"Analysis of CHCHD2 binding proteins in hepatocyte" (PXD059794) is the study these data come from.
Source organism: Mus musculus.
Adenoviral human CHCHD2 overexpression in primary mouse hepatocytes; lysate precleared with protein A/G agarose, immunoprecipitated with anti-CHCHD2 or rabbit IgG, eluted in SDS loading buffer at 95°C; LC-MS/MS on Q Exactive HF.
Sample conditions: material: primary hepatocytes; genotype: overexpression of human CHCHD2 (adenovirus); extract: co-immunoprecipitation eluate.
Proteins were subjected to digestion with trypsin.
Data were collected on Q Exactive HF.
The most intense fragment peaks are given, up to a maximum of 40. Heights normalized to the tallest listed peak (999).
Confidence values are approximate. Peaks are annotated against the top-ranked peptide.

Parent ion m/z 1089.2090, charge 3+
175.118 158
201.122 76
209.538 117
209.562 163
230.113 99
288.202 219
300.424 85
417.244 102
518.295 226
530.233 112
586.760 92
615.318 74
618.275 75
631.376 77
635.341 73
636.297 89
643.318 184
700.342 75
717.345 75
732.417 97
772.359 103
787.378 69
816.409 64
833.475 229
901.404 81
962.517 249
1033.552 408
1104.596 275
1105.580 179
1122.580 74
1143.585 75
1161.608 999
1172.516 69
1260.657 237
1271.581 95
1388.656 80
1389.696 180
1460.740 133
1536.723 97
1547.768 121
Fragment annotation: 175.118 is y1+ +R, 288.202 is y2+ +L, 417.244 is y3+ +E, 518.295 is y4+ +T, 631.376 is y5+ +L, 732.417 is y6+ +T, 833.475 is y7+ +T, 962.517 is y8+ +E, 1033.552 is y9+ +A, 1104.596 is y10+ +A, 1161.608 is y11+ +G, 1260.657 is y12+ +V, 1389.696 is y13+ +E, 1460.740 is y14+ +A, 1547.768 is y15+ +S, 530.233 is b4+, 643.318 is b5+ +I, 772.359 is b6+ +E, 901.404 is b7+ +E, 1388.656 is b12+, 1143.585 is y11-H2O+, 1172.516 is b10-H2O+, 1271.581 is b11-H2O+, 201.122 is internal-TV, 230.113 is internal-TQ
Leading candidate: WSQQIEESTTVVTTQSAEVGAAETTLTELR, probability 99%
Molecular formula: C138H225N37O54
Intensity explained: 77%
Measured neutral mass: 3264.605 Da